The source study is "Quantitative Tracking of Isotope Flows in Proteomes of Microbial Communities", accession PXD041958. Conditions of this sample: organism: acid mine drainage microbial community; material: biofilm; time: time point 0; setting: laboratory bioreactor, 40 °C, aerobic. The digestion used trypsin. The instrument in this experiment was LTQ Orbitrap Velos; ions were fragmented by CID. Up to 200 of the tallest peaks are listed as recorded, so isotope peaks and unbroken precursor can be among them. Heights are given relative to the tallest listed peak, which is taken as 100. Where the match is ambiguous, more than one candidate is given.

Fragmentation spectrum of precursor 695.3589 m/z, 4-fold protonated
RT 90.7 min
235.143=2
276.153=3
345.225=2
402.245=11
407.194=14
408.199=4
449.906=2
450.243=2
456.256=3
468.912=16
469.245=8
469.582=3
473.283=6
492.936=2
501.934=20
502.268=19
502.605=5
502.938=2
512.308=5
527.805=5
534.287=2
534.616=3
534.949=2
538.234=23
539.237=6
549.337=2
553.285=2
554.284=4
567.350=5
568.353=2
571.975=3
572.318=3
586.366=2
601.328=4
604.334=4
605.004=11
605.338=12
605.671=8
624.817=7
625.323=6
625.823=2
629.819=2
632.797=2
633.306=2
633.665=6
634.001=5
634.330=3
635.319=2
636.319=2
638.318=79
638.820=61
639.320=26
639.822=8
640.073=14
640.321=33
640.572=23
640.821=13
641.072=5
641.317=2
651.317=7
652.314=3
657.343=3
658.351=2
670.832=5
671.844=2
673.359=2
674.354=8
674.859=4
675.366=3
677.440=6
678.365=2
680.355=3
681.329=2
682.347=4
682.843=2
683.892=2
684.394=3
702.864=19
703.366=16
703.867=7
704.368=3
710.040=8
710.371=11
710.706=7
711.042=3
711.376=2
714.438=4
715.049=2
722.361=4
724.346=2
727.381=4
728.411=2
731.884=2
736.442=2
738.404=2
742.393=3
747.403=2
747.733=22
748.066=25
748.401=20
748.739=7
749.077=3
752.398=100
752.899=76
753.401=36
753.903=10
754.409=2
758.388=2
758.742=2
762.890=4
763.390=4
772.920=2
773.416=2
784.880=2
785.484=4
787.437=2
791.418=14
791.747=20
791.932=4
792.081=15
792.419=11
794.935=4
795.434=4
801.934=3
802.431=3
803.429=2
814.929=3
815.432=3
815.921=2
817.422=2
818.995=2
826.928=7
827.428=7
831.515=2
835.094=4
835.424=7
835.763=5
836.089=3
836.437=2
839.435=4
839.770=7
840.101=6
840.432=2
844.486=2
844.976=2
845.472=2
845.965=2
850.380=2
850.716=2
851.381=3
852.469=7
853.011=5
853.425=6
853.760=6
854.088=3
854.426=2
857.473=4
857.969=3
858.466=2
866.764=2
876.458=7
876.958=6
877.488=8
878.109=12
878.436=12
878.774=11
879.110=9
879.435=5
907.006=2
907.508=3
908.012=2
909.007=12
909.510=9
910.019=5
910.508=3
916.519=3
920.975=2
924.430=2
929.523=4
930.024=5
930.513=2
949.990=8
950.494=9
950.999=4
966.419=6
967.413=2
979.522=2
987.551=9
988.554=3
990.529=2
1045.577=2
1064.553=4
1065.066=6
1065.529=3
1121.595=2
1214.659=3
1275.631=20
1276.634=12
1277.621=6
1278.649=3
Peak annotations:
y2	276.153
y3	407.194
y4	538.234
y5	651.317
y6	722.361
y8	966.419
y11	1275.631
y11²⁺	638.318
y20³⁺	727.381
y24³⁺	817.422
b13²⁺	624.817
b14²⁺	674.354
b14³⁺	449.906
b15²⁺	702.864
b15³⁺	468.912
b16²⁺	752.398
b16³⁺	501.934
b17³⁺	534.287
b18²⁺	857.473
b18³⁺	571.975
b19²⁺	907.006
b19³⁺	605.004
b22²⁺	1064.553
b22³⁺	710.040
b23³⁺	747.733
b24³⁺	791.418
b25³⁺	835.094
b26³⁺	878.109
y17-H2O²⁺	920.975
internal-PLVDE	554.284
internal-PLVDEA	625.323
y3 M+1	408.199
b14³⁺ M+1	450.243
b15³⁺ M+1	469.245
b15³⁺ M+2	469.582
b16³⁺ M+1	502.268
b16³⁺ M+2	502.605
b16³⁺ M+3	502.938
y4 M+1	539.237
b19³⁺ M+1	605.338
b19³⁺ M+2	605.671
y11²⁺ M+1	638.820
y11²⁺ M+2	639.320
y11²⁺ M+3	639.822
b14²⁺ M+1	674.859
b14²⁺ M+2	675.366
b15²⁺ M+1	703.366
b15²⁺ M+2	703.867
b15²⁺ M+3	704.368
b22³⁺ M+1	710.371
b22³⁺ M+2	710.706
b22³⁺ M+3	711.042
b23³⁺ M+1	748.066
b23³⁺ M+2	748.401
b23³⁺ M+3	748.739
b16²⁺ M+1	752.899
b16²⁺ M+2	753.401
b16²⁺ M+3	753.903
b24³⁺ M+1	791.747
b24³⁺ M+2	792.081
b24³⁺ M+3	792.419
b25³⁺ M+1	835.424
b25³⁺ M+2	835.763
b18²⁺ M+1	857.969
b18²⁺ M+2	858.466
b26³⁺ M+1	878.436
b26³⁺ M+2	878.774
b26³⁺ M+3	879.110
b19²⁺ M+1	907.508
b19²⁺ M+2	908.012
y11 M+1	1276.634
Putative peptide: KEAAAGAHALDVNVGVPLVDEALMMEK
Estimated confidence: 99%
Mods: none
Theoretical neutral mass: 2777.4092 Da
Matched intensity: 64%
Observed mass: 2777.406 Da